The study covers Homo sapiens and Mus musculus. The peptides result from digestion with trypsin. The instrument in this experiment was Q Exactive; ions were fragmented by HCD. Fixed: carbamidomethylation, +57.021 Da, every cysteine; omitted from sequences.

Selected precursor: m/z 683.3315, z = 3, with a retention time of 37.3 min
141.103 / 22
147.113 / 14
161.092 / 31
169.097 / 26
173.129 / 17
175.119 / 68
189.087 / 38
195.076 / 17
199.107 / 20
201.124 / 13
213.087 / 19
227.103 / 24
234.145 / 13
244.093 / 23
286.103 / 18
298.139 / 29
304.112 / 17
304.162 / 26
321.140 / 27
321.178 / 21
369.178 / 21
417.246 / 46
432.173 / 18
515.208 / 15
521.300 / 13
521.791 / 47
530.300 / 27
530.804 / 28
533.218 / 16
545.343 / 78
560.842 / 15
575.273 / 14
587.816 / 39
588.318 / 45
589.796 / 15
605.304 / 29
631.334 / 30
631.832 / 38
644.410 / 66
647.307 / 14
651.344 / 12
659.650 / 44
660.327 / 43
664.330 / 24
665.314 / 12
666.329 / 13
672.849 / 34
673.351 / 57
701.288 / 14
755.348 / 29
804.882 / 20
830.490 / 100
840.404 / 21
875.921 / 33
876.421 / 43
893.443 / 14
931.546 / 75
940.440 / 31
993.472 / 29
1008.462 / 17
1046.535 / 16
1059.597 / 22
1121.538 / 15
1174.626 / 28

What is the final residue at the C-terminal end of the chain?
That is lysine (K).

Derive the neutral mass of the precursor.
By the relation M = (m/z − 1.00728) × 3, M is 2046.973 Da.

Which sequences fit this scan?
1. APEAAVSEDGKSDDELLSSK, probability 99%

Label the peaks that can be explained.
147.11 = y_1, 234.15 = y_2, 321.18 = y_3, 161.09 = y_3++, 993.47 = y_9, 589.80 = y_11++, 647.31 = y_12++, 804.88 = y_15++, 840.40 = y_16++, 875.92 = y_17++, 940.44 = y_18++, 659.65 = y_19+++, 169.10 = b_2, 298.14 = b_3, 369.18 = b_4, 755.35 = b_8, 141.10 = a_2, 876.42 = y_17++ isotope